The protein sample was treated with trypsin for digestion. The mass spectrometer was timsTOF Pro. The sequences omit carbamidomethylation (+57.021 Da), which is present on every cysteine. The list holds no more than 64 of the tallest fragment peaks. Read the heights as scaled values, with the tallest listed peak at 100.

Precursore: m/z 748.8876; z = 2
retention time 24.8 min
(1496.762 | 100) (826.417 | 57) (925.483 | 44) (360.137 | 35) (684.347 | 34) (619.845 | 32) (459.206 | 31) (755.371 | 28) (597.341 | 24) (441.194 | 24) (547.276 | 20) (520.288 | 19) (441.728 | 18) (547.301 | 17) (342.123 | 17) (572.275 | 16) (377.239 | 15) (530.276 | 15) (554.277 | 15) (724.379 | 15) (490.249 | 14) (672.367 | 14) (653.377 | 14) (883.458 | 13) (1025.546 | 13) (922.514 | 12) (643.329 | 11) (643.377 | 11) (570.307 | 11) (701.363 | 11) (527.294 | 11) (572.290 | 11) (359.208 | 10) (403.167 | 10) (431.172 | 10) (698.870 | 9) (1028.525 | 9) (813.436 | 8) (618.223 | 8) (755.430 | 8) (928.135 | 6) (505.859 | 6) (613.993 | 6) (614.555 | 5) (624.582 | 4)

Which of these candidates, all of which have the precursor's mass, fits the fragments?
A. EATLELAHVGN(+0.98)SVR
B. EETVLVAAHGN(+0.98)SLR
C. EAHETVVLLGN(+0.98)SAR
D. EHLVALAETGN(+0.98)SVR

B, sequence EETVLVAAHGN(+0.98)SLR.

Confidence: 85%
Annotation:
b3-H2O	342.123
b3	360.137
b4-H2O	441.194
b4	459.206
y5	547.276
b5-H2O	554.277
b5	572.290
y12^2+	619.845
y6	684.347
b7-H2O	724.379
y7	755.371
b8	813.436
y8	826.417
y9	925.483
parent	1496.762